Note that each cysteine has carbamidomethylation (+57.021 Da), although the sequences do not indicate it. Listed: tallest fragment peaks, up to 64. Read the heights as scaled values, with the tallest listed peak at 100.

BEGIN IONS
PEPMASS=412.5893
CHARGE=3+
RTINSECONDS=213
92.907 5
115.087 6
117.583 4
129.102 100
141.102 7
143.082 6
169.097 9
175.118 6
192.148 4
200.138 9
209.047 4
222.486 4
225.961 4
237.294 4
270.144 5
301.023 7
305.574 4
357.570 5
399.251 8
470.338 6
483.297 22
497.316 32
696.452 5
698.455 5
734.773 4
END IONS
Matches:
1) AAKPATAKPKPR (firm)
Molecular formula: C55H98N18O14; Error: -4.0 ppm; Matched intensity: 33%; Backbone bonds with an ion: 6 of 11; Protein: Acyl carrier protein (acpP, A0A0K2GBD2); Residues the ladder does not order: P4-A5, A7-K8, P9-P11
Annotated peaks: y1 (175.118), y4 (497.316), y6 (696.452), y7++ (399.251), y9++ (483.297), b2 (143.082), a2 (115.087), PAT internal (270.144)

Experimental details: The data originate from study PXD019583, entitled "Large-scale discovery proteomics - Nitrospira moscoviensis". Material from Nitrospira moscoviensis was analysed. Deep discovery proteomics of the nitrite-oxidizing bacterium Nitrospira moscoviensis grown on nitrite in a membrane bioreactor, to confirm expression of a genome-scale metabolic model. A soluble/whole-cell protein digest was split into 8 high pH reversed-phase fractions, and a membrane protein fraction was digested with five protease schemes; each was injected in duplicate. The sample: run type: fraction series; strain: M-1; genome: NZ_CP011801.1; material: cells; medium: NOB mineral salts medium with nitrite; setting: membrane bioreactor, steady state; extract: soluble protein fraction, high pH reversed-phase fractionated; fraction: high pH fraction 7. The protease here was trypsin. MS/MS acquired on Q Exactive.